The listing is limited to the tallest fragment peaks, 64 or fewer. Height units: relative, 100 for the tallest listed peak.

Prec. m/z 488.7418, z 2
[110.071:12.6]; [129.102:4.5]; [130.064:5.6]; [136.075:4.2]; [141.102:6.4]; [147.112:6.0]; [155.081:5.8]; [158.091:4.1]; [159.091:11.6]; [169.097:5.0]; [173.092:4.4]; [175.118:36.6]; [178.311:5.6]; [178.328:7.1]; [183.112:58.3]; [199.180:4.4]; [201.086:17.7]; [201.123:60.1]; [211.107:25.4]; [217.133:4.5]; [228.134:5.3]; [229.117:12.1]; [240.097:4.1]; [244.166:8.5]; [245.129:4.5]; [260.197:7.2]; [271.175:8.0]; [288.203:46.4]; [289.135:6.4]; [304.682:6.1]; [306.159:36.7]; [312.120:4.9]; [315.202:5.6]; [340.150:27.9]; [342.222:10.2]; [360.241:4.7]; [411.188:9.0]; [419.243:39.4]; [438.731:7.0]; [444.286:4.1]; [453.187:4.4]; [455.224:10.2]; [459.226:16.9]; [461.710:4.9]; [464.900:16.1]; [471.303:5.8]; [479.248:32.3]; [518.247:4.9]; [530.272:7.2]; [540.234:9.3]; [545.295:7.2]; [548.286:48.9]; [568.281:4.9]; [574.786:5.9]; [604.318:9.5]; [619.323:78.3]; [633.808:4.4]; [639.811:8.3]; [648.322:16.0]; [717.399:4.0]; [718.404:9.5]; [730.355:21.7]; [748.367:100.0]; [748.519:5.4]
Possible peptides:
1. EVEAEIMR: very strong, 99%
Modified residues: none
Calculated mass: 975.4695 Da
Precursor mass error: -0.5 ppm
Matched intensity: 55%
Bonds covered: 6 of 7
Observed mass: 975.469 Da
Order taken from the database: E1-V2
What each peak is: y1-NH3 (158.091); internal-EA-CO (173.092); y1 (175.118); internal-EA (201.086); a2 (201.123); b2-H2O (211.107); b2 (229.117); y2-NH3 (289.135); y2 (306.159); b3-H2O (340.150); b4-H2O (411.188); y3 (419.243); y4-H2O (530.272); b5-H2O (540.234); y4 (548.286); y5 (619.323); y6-H2O (730.355); y6 (748.367)

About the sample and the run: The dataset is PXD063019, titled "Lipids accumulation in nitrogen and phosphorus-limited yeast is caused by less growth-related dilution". The study covers Yarrowia lipolytica and Rhodotorula toruloides. Sample details: strain: IFO0880; material: cells; method: label-free data-dependent acquisition, Orbitrap Fusion Lumos. Digestion protease: trypsin. The experiment used HCD for fragmentation.